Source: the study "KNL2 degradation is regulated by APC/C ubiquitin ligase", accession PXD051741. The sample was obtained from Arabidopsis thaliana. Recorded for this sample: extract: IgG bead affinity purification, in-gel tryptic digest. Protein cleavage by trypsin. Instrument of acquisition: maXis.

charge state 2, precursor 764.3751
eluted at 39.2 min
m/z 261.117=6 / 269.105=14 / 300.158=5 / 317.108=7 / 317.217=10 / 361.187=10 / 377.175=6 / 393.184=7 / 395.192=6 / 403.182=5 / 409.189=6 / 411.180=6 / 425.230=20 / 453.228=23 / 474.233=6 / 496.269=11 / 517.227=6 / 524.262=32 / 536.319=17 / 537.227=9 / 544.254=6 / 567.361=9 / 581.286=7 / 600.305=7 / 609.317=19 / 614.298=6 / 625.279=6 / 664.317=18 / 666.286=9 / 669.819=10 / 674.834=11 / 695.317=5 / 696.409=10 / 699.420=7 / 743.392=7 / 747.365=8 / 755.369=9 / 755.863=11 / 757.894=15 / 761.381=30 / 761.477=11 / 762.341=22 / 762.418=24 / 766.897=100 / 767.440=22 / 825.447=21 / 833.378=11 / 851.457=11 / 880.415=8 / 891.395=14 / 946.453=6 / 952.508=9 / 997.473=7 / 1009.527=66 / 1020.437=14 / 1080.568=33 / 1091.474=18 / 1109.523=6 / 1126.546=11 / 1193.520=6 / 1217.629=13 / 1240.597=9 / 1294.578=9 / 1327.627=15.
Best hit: SLSNDWEEHLAVK
How sure: firm, 99%
Mods: none
Chemical formula: C67H102N18O23
Error: -0.6 ppm
Cleavages seen: 8 of 12
Measured neutral mass: 1526.736 Da
Residues the ladder does not order: S1-L2, H9-L10, A11-K13
Identified fragments: 317.217 = y3 | 517.227 = b5 | 567.361 = y5 | 664.317 = y11 2+ | 696.409 = y6 | 755.369 = precursor-H2O 2+ | 755.863 = precursor-NH3 2+ | 825.447 = y7 | 1109.523 = y9-NH3 | 1126.546 = y9 | 1193.520 = b10-H2O | 1240.597 = y10 | 1327.627 = y11